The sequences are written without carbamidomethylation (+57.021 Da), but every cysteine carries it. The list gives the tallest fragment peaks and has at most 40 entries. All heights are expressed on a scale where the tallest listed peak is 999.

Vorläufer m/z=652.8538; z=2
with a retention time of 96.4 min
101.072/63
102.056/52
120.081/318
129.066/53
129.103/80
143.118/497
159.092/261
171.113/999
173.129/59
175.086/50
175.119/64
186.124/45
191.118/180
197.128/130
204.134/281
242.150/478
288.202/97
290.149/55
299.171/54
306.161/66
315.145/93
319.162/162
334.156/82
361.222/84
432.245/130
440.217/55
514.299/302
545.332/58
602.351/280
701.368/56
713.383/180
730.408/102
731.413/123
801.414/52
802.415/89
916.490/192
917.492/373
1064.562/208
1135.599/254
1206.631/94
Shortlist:
1. VAAFWQGLLDGK - 0.99
Elemental formula: C62H93N15O16; Matched intensity: 65%; Bonds covered: 9 of 11; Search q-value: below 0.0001; Observed mass: 1303.693 Da
Fragment matches:
101.072/63 "Q immonium"
102.056/52 "unassigned"
120.081/318 "F immonium"
129.066/53 "unassigned"
129.103/80 "y1-H2O"
143.118/497 "a2"
159.092/261 "W immonium"
171.113/999 "b2"
173.129/59 "unassigned"
175.086/50 "unassigned"
175.119/64 "unassigned"
186.124/45 "y2-H2O"
191.118/180 "unassigned"
197.128/130 "unassigned"
204.134/281 "y2"
242.150/478 "b3"
288.202/97 "unassigned"
290.149/55 "internal AAF"
299.171/54 "internal QGL"
306.161/66 "internal FW-CO"
315.145/93 "internal WQ"
319.162/162 "y3"
334.156/82 "internal FW"
361.222/84 "unassigned"
432.245/130 "y4"
440.217/55 "unassigned"
514.299/302 "unassigned"
545.332/58 "y5"
602.351/280 "y6"
701.368/56 "unassigned"
713.383/180 "y7-NH3"
730.408/102 "y7"
731.413/123 "unassigned"
801.414/52 "unassigned"
802.415/89 "unassigned"
916.490/192 "y8"
917.492/373 "unassigned"
1064.562/208 "unassigned"
1135.599/254 "unassigned"
1206.631/94 "unassigned"

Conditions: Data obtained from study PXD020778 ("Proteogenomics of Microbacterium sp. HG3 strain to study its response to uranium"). Sample source (organism): Microbacterium sp. Recorded for this sample: strain: HG3. Digested with trypsin. Instrument | Q Exactive HF.